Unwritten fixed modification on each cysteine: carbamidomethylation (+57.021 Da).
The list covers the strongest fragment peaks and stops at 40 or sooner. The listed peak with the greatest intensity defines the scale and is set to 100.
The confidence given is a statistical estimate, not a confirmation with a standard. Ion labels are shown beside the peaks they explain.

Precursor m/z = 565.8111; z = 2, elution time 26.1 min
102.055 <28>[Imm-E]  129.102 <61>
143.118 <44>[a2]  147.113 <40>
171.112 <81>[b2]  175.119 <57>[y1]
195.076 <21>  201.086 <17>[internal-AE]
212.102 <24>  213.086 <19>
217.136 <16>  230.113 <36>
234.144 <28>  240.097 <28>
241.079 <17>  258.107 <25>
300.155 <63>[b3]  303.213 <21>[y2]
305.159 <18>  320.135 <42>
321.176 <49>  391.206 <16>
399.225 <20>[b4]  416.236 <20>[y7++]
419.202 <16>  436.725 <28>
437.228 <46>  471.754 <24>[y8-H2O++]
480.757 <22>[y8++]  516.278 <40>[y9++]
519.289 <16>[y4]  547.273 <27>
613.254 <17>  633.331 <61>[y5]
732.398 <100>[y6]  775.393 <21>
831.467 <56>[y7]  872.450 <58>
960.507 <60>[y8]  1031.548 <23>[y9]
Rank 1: VAEVVNSEKR
P(correct): 0.99
PTMs: none; Elemental formula: C47H83N15O17; Theoretical neutral mass: 1129.6091 Da; Error: -1.3 ppm; From protein: Dedicator of cytokinesis protein 10 (Dock10, Q8BZN6); Protein positions: 1863-1872; Organism: Mus musculus; Measured neutral mass: 1129.608 Da

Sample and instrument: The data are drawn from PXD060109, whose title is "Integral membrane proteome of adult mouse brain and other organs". Origin (species): Mus musculus. Sample conditions: genotype: wild type; material: spleen; extract: integral membrane fraction (carbonate-extracted); time: adult. Protease used: trypsin.